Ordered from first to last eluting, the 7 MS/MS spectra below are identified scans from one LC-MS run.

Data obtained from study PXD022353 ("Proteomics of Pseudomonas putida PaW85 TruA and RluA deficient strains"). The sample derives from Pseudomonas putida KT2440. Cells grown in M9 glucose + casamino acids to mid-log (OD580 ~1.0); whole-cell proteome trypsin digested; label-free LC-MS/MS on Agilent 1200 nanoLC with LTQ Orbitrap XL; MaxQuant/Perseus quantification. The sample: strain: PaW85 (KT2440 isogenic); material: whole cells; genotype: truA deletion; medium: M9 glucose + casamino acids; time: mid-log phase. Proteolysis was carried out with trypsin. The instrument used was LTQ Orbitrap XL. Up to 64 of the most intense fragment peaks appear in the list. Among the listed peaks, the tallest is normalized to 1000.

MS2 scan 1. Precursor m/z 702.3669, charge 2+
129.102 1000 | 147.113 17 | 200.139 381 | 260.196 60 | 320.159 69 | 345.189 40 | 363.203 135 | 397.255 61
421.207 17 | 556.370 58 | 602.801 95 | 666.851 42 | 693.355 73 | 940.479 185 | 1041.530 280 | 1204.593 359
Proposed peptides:
1. AKYTGTEQQHLK, very strong, 99%
Modifications: none
Bond coverage: 7 of 11
Protein match: Ornithine carbamoyltransferase, catabolic (arcB, Q88P53)
Measured neutral mass: 1402.719 Da
Annotation:
129.102 1000 y1-H2O | 147.113 17 y1 | 200.139 381 b2 | 260.196 60 y2 | 320.159 69 none | 345.189 40 b3-H2O | 363.203 135 b3 | 397.255 61 y3
421.207 17 none | 556.370 58 none | 602.801 95 y10++ | 666.851 42 y11++ | 693.355 73 p-H2O++ | 940.479 185 y8 | 1041.530 280 y9 | 1204.593 359 y10

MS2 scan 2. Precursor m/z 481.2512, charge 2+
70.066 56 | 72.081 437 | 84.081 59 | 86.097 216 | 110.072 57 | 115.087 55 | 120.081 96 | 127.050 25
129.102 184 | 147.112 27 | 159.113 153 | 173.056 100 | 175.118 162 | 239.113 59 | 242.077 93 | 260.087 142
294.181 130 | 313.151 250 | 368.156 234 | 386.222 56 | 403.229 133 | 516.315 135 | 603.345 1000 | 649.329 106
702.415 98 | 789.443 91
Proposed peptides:
1. GDSVSLVER, very strong, 99%
Modifications: none
Bond coverage: 6 of 8
Protein match: DUF484 family protein (PP_5229, Q88CF2)
Measured neutral mass: 960.488 Da
Annotation:
70.066 56 none | 72.081 437 Imm-V | 84.081 59 none | 86.097 216 Imm-L/I | 110.072 57 none | 115.087 55 none | 120.081 96 none | 127.050 25 none
129.102 184 none | 147.112 27 none | 159.113 153 none | 173.056 100 b2 | 175.118 162 y1 | 239.113 59 none | 242.077 93 b3-H2O | 260.087 142 b3
294.181 130 none | 313.151 250 none | 368.156 234 none | 386.222 56 y7-H2O++ | 403.229 133 y3 | 516.315 135 y4 | 603.345 1000 y5 | 649.329 106 none
702.415 98 y6 | 789.443 91 y7

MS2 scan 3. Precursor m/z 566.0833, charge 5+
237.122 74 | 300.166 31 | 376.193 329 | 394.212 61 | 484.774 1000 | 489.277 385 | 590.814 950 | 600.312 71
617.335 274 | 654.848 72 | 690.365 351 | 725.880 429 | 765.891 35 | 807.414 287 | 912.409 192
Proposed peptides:
1. YKDVYGGEVTTYAAQPDPERKPWR, strong, 90%
Modifications: none
Bond coverage: 7 of 23
Protein match: Beta-ketoadipyl CoA thiolase (PP_1374, Q88N42)
Measured neutral mass: 2825.380 Da
Annotation:
237.122 74 none | 300.166 31 none | 376.193 329 none | 394.212 61 y9+++ | 484.774 1000 y7++ | 489.277 385 none | 590.814 950 y9++ | 600.312 71 none
617.335 274 none | 654.848 72 y10++ | 690.365 351 y11++ | 725.880 429 y12++ | 765.891 35 none | 807.414 287 y13++ | 912.409 192 b8

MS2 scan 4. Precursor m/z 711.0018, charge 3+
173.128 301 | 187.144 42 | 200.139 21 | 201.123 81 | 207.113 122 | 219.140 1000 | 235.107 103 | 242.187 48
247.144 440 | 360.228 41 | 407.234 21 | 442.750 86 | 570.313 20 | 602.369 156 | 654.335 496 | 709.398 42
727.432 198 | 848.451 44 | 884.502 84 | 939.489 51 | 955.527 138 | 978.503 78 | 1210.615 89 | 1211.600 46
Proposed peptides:
1. FVIKNPNAATTC[+57.0215]GC[+57.0215]GSSFSI, strong, 90%
Modifications: carbamidomethylation on C12 and carbamidomethylation on C14
Bond coverage: 6 of 19
Protein match: Iron-sulfur cluster insertion protein ErpA (erpA, Q88QQ5)
Measured neutral mass: 2129.984 Da
Annotation:
173.128 301 none | 187.144 42 none | 200.139 21 none | 201.123 81 y2-H2O | 207.113 122 none | 219.140 1000 none | 235.107 103 none | 242.187 48 none
247.144 440 b2 | 360.228 41 b3 | 407.234 21 b7++ | 442.750 86 b8++ | 570.313 20 b11-H2O++ | 602.369 156 b5 | 654.335 496 none | 709.398 42 none
727.432 198 none | 848.451 44 none | 884.502 84 b8 | 939.489 51 none | 955.527 138 b9 | 978.503 78 none | 1210.615 89 none | 1211.600 46 none

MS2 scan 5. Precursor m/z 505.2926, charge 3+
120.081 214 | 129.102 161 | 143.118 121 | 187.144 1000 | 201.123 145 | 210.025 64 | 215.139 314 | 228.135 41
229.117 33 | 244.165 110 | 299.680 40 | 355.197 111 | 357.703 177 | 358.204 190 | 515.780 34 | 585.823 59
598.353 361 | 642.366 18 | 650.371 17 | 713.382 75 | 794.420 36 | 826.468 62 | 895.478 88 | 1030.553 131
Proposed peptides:
1. TLVGIGFLDPEKPK, strong, 90%
Modifications: none
Bond coverage: 6 of 13
Protein match: tRNA (cytidine/uridine-2'-O-)-methyltransferase TrmJ (trmJ, Q88PL1)
Measured neutral mass: 1512.856 Da
Annotation:
120.081 214 Imm-F | 129.102 161 y1-H2O | 143.118 121 none | 187.144 1000 a2 | 201.123 145 internal LD-CO | 210.025 64 none | 215.139 314 b2 | 228.135 41 internal GIG
229.117 33 internal LD | 244.165 110 y2 | 299.680 40 y5++ | 355.197 111 internal PEK | 357.703 177 none | 358.204 190 none | 515.780 34 y9++ | 585.823 59 none
598.353 361 y5 | 642.366 18 none | 650.371 17 y12++ | 713.382 75 y6 | 794.420 36 none | 826.468 62 y7 | 895.478 88 none | 1030.553 131 y9

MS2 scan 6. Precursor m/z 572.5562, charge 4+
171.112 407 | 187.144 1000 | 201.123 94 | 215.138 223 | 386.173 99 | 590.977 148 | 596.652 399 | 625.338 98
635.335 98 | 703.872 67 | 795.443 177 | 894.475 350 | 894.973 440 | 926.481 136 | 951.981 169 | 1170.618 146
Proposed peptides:
1. AVTLDPNGLHVMLMGLHNQVK, strong, 90%
Modifications: none
Bond coverage: 9 of 20
Protein match: Transporter (PP_2380, Q88KB0)
Measured neutral mass: 2286.196 Da
Annotation:
171.112 407 b2 | 187.144 1000 internal TL-CO | 201.123 94 internal VT | 215.138 223 internal TL | 386.173 99 none | 590.977 148 none | 596.652 399 y16+++ | 625.338 98 y5
635.335 98 y11++ | 703.872 67 y12++ | 795.443 177 y7 | 894.475 350 y16++ | 894.973 440 y16++ isotope | 926.481 136 y8 | 951.981 169 y17++ | 1170.618 146 y10

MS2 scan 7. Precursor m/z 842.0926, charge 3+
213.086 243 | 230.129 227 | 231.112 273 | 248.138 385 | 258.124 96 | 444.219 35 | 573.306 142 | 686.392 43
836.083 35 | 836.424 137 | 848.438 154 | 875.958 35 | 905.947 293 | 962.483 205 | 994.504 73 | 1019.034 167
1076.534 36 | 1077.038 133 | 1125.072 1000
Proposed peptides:
1. QFPDLLDYLRPGDLMVFNNTR, strong, 90%
Modifications: none
Bond coverage: 7 of 20
Protein match: S-adenosylmethionine:tRNA ribosyltransferase-isomerase (queA, Q88PL8)
Measured neutral mass: 2523.256 Da
Annotation:
213.086 243 internal PD | 230.129 227 none | 231.112 273 none | 248.138 385 a2 | 258.124 96 b2-H2O | 444.219 35 none | 573.306 142 none | 686.392 43 none
836.083 35 p-H2O+++ | 836.424 137 p-NH3+++ | 848.438 154 y14++ | 875.958 35 none | 905.947 293 y15++ | 962.483 205 y16++ | 994.504 73 y8 | 1019.034 167 y17++
1076.534 36 y18++ | 1077.038 133 none | 1125.072 1000 b19++